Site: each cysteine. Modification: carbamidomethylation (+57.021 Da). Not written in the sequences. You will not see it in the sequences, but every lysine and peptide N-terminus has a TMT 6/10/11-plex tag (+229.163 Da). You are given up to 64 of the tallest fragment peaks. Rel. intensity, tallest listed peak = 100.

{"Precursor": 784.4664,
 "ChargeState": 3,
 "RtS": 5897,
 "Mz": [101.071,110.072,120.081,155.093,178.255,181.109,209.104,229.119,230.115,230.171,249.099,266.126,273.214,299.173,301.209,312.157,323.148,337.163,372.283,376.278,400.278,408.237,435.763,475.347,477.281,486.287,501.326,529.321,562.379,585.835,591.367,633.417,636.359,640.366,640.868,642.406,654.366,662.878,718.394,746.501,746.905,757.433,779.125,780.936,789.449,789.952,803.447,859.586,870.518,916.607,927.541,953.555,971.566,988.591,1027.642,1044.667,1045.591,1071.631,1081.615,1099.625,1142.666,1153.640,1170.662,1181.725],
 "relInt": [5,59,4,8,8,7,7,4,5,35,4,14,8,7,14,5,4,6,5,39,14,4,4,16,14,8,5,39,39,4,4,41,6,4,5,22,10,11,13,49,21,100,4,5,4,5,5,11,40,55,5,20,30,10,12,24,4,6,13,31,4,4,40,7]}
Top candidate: AVEIDLTQAHQGILASVK
How sure: 99%
Alternative assignments: -
PTMs: only the fixed ones
Error: +6.3 ppm
Matched intensity: 88%
Cleavages seen: 17 of 17
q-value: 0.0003
Observed mass: 2350.377 Da
Ion assignments:
mz,ion
101.071,imm Q
110.072,imm H
181.109,internal AH-CO
209.104,internal AH
229.119,internal VE
230.115,internal TQ
230.171,cleaved tag
266.126,internal HQ
273.214,a(1)
299.173,internal QGI
301.209,b(1)
323.148,internal HQG
337.163,internal QAH
372.283,a(2)
376.278,y(1)
400.278,b(2)
475.347,y(2)
501.326,a(3)
529.321,b(3)
562.379,y(3)
591.367,y(9)(2+)
633.417,y(4)
642.406,b(4)
654.366,b(10)(2+)
718.394,b(11)(2+)
746.501,y(5)
746.905,b(12)(2+)
757.433,b(5)
803.447,b(13)(2+)
859.586,y(6)
870.518,b(6)
916.607,y(7)
953.555,b(7)-H2O
971.566,b(7)
1027.642,y(8)-NH3
1044.667,y(8)
1071.631,a(8)
1081.615,b(8)-H2O
1099.625,b(8)
1142.666,a(9)
1153.640,b(9)-NH3
1170.662,b(9)
1181.725,y(9)

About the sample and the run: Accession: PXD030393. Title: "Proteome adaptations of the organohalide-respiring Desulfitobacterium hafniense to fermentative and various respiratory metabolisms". Taxon: Desulfitobacterium hafniense DCB-2. The sample: strain: DCB-2; material: cells; extract: OFF-Gel peptide fraction; fraction: 05. Protease used: trypsin. Tandem mass spectra were obtained on Orbitrap Fusion Lumos by means of HCD fragmentation.